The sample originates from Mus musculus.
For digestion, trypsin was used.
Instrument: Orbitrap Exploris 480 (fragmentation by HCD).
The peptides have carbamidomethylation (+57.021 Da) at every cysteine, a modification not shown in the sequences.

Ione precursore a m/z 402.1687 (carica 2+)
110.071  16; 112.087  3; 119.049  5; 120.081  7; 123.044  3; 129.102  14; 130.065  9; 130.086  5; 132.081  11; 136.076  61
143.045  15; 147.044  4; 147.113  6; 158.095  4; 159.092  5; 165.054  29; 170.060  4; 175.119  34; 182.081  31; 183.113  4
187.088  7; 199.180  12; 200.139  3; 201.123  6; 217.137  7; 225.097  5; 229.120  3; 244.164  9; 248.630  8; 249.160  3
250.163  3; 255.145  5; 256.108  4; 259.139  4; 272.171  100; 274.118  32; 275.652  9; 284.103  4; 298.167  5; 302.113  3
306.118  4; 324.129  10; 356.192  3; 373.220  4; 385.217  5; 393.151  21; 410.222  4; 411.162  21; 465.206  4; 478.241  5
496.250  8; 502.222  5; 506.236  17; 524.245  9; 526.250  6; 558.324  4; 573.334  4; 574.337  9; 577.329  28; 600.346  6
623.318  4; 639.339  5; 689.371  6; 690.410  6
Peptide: GM(+15.99)PDDPR, favoured
Neutral mass: 802.323 Da
Explained peaks: 112.087 = imm R-NH3; 158.095 = y1-NH3; 175.119 = y1; 255.145 = y2-NH3; 272.171 = y2; 274.118 = a3; 284.103 = b3-H2O; 302.113 = b3; 502.222 = y4